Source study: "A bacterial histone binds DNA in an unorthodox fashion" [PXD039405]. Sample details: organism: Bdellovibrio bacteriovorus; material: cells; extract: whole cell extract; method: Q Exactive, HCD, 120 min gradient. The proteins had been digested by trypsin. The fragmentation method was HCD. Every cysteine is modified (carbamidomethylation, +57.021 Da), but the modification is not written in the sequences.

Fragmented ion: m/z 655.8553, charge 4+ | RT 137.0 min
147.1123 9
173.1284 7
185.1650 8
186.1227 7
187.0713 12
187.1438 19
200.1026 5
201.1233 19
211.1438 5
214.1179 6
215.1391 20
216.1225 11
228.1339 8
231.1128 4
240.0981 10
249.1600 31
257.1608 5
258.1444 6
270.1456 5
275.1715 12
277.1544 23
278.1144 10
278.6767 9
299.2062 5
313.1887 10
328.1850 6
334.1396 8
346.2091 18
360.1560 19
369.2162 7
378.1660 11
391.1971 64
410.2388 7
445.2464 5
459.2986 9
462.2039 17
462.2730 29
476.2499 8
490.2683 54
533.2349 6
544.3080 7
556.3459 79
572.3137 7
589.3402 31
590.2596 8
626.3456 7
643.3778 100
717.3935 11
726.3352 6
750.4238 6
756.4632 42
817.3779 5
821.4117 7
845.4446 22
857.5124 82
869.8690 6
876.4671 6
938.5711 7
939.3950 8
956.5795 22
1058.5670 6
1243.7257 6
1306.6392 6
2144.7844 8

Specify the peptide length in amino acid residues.
24 residues long.

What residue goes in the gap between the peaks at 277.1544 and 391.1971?
The gap amounts to 114.0427; the matching residue is asparagine (N) at residue mass 114.0429.

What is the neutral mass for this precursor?
2619.392 Da, obtained as 4 × (m/z − 1.00728).

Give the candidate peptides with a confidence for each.
IYNVVQQFGEQASSLVTLSPLAQK [99%]

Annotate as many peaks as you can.
ion	m/z
y1	147.1123
int SL-CO	173.1284
int NV-CO	186.1227
int GE	187.0713
int TL-CO	187.1438
int QA	200.1026
int SL	201.1233
int PL	211.1438
int NV	214.1179
int TL	215.1391
int VQ	228.1339
a2	249.1600
y2-H2O	257.1608
y2-NH3	258.1444
y2	275.1715
b2	277.1544
int YN	278.1144
y5++	278.6767
y6-H2O++	313.1887
int FGE	334.1396
y3	346.2091
int SPLA	369.2162
b3	391.1971
int PLAQ	410.2388
y4	459.2986
a4	462.2730
int YNVV	476.2499
b4	490.2683
y5	556.3459
b5-NH3	572.3137
b5	589.3402
y6-NH3	626.3456
y6	643.3778
b6	717.3935
y7	756.4632
b7	845.4446
y8	857.5124
y9-H2O	938.5711
y9	956.5795
y12	1243.7257
b11	1306.6392

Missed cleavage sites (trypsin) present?
The peptide contains none.

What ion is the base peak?
The signal at m/z 643.3778 is annotated y6: the last 6 residues (SPLAQK), charge 1+.

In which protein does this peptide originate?
Pilus assembly protein (B9G79_17715, A0A1Z3NCW1, Bdellovibrio bacteriovorus), residues 164 to 187.

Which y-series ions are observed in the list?
y1, y2, y3, y4, y5, y6, y7, y8, y9 and y12.